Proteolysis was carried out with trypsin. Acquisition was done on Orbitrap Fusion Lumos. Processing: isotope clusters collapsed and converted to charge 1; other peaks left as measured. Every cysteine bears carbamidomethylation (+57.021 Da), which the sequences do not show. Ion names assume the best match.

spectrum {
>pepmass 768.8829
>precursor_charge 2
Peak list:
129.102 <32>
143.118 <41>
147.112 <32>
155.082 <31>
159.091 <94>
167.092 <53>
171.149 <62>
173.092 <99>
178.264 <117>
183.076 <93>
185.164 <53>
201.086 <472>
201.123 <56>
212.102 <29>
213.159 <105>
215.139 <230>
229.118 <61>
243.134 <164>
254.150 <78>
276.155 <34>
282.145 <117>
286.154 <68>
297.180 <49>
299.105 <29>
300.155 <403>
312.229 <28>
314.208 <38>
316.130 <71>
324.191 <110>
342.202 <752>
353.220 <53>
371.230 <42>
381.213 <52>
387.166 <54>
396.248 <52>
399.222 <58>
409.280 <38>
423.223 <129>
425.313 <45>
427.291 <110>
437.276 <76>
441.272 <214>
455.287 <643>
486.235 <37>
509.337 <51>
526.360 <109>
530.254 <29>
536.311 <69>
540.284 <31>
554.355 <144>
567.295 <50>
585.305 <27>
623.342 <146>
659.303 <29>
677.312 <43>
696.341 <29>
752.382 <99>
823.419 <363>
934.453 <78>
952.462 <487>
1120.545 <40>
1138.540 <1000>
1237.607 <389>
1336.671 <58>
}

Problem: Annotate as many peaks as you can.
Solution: y1 = 147.112, y2 = 276.155, y3 = 423.223, y4 = 536.311, y5 = 623.342, y6 = 752.382, y7 = 823.419, y8 = 952.462, y9 = 1138.540, y10 = 1237.607, y11 = 1336.671, b2 = 201.086, b3 = 300.155, b4 = 399.222, b5 = 585.305, y1-H2O = 129.102, y8-H2O = 934.453, b2-H2O = 183.076, b3-H2O = 282.145, b4-H2O = 381.213, b5-H2O = 567.295, b6-H2O = 696.341, a2 = 173.092, a4 = 371.230, SL internal = 201.123, VW internal = 286.154, WE internal = 316.130, WEA internal = 387.166, VWEA internal = 486.235, imm. W = 159.091

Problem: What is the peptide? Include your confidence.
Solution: EAVVWEAESLFEK, probability 0.99

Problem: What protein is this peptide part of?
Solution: Nucleolar protein 6 (Nol6, Q8R5K4), residues 605 to 617.